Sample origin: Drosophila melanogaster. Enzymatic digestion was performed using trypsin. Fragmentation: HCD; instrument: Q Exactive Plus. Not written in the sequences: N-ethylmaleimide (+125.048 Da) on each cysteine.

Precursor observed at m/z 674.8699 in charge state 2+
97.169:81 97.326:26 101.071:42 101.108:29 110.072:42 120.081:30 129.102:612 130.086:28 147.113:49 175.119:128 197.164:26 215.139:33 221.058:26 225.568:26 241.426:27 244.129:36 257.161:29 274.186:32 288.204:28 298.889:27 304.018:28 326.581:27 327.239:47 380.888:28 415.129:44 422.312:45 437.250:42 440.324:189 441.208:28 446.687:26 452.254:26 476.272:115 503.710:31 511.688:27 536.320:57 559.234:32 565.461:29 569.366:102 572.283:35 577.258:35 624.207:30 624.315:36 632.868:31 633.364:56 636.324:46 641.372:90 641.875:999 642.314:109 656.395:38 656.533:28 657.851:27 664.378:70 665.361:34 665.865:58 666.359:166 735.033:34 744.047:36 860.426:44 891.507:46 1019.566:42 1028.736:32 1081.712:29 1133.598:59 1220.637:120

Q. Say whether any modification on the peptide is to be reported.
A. No, none to report.

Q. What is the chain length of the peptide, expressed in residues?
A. The peptide is 11 residues long.

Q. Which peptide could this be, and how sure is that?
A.
#1 KSNQNIQVYVR (confidence 0.99)

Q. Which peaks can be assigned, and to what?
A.
m/z 175.119: y1 +R
m/z 274.186: y2 +V
m/z 437.250: y3 +Y
m/z 536.320: y4 +V
m/z 664.378: y5 +Q
m/z 891.507: y7 +NI
m/z 1019.566: y8 +Q
m/z 1133.598: y9 +N
m/z 1220.637: y10 +S
m/z 572.283: b5
m/z 257.161: y2-NH3
m/z 441.208: b4-NH3
m/z 101.108: a1
m/z 665.865: precursor-H2O++
m/z 666.359: precursor-NH3++
m/z 101.071: Imm-Q